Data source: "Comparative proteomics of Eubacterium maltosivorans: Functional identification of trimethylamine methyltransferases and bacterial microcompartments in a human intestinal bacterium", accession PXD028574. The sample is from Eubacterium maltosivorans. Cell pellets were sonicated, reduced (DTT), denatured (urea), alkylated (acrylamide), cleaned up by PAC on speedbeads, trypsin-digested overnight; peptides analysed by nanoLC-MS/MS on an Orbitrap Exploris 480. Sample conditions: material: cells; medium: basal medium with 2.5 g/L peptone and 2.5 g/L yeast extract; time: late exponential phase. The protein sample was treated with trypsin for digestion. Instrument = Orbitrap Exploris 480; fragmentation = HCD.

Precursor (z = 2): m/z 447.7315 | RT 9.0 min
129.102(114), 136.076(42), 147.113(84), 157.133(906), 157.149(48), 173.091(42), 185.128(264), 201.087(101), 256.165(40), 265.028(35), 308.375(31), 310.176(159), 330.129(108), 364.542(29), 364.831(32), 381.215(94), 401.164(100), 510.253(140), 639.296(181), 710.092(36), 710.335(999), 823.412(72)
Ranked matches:
* ALAEEAYK, probability 99%
Modifications: none
Chemical formula: C40H63N9O14
Protein: Aminopeptidase (CPZ25_020155, A0A4P9CCT0)
Position in protein: 40-47
Order not shown by the fragments: none
Interpreted peaks:
129.102(114) y(1)-H2O, 136.076(42) imm(Y), 147.113(84) y(1), 157.133(906) a(2), 157.149(48) none, 173.091(42) AE-CO internal, 185.128(264) b(2), 201.087(101) AE internal, 256.165(40) b(3), 265.028(35) none, 308.375(31) none, 310.176(159) y(2), 330.129(108) AEE internal, 364.542(29) none, 364.831(32) none, 381.215(94) y(3), 401.164(100) AEEA internal, 510.253(140) y(4), 639.296(181) y(5), 710.092(36) none, 710.335(999) y(6), 823.412(72) y(7)